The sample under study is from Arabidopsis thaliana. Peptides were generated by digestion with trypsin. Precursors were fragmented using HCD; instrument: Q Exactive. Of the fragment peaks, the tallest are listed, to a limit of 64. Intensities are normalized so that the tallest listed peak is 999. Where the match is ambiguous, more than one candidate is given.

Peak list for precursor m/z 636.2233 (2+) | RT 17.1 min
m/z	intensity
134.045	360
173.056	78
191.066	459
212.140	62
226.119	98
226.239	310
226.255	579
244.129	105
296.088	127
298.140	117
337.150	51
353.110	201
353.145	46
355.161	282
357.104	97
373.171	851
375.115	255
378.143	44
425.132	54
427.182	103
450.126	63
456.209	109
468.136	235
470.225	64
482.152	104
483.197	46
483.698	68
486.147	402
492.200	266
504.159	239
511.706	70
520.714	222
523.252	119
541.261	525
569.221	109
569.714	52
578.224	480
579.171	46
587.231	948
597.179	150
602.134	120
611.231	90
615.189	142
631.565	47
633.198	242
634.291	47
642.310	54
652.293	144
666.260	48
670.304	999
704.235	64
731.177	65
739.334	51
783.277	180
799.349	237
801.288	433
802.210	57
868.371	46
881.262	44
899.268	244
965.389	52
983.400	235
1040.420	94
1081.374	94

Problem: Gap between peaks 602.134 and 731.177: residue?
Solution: A gap of 129.043 fits glutamate (E), residue mass 129.043.

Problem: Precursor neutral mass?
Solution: The neutral mass is 1270.432 Da, from (m/z − 1.00728) × 2.

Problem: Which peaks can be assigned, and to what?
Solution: y1 = 134.045; y2 = 191.066; y5 = 602.134; y6 = 731.177; y7 = 802.210; y8 = 899.268; b2 = 244.129; b3 = 373.171; b4 = 470.225; b5 = 541.261; b6 = 670.304; b7 = 799.349; b9 = 1081.374; y2-H2O = 173.056; y4-H3PO4 = 375.115; y5-H3PO4 = 504.159; y6-H3PO4 = 633.198; y7-H3PO4 = 704.235; y8-H3PO4 = 801.288; y8-H2O = 881.262; b2-H2O = 226.119; b3-H2O = 355.161; b5-H2O = 523.252; b6-H2O = 652.293; b8-H3PO4 = 868.371; b9-H3PO4 = 983.400; b9-H3PO4²⁺ = 492.200; b10-H3PO4 = 1040.420; b10-H3PO4²⁺ = 520.714; a6 = 642.310; parent-H3PO4²⁺ = 587.231; internal EPA = 298.140; internal EPAE = 427.182

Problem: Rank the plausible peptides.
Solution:
1. KDEPAEES[+79.9663]DGD: almost certain